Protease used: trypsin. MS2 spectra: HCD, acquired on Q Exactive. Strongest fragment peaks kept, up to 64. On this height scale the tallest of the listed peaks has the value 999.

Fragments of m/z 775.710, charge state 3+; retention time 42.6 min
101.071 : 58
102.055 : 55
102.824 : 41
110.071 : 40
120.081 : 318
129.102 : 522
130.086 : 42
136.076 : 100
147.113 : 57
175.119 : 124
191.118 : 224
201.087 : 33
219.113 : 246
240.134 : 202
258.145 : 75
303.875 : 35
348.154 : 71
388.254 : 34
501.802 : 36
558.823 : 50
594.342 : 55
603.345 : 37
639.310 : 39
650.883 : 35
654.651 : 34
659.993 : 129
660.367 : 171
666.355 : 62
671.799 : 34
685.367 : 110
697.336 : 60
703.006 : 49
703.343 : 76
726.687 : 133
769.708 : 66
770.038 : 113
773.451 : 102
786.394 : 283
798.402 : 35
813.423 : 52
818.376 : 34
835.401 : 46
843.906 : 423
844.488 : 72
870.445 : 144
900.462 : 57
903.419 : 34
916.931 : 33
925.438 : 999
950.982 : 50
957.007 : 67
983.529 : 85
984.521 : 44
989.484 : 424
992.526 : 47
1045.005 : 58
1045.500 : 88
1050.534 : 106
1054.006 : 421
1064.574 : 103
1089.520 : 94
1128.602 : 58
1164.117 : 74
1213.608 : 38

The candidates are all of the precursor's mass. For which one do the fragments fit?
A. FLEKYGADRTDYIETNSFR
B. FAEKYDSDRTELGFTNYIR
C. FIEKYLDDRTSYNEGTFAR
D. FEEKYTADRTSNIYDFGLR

Answer: B
Matching b and y ions: 2 for A, 17 for B, 2 for C and 2 for D.

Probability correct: 0.99
What each peak is: 102.055 imm(E), 120.081 imm(F), 136.076 imm(Y), 175.119 y1, 191.118 a2, 201.087 int(AE), 219.113 b2, 240.134 int(EK-H2O), 258.145 int(EK), 348.154 b3, 639.310 b5, 659.993 y16+++, 666.355 y5, 671.799 b11++, 685.367 y11++, 703.006 y17+++, 703.343 y17+++ M+1, 726.687 y18+++, 769.708 precursor-H2O+++, 770.038 precursor-NH3+++, 786.394 y13++, 813.423 y6, 843.906 y14++, 870.445 y7, 916.931 y15-NH3++, 925.438 y15++, 983.529 y8, 989.484 y16++, 1045.005 y17-H2O++, 1045.500 y17-NH3++, 1054.006 y17++, 1089.520 y18++, 1213.608 y10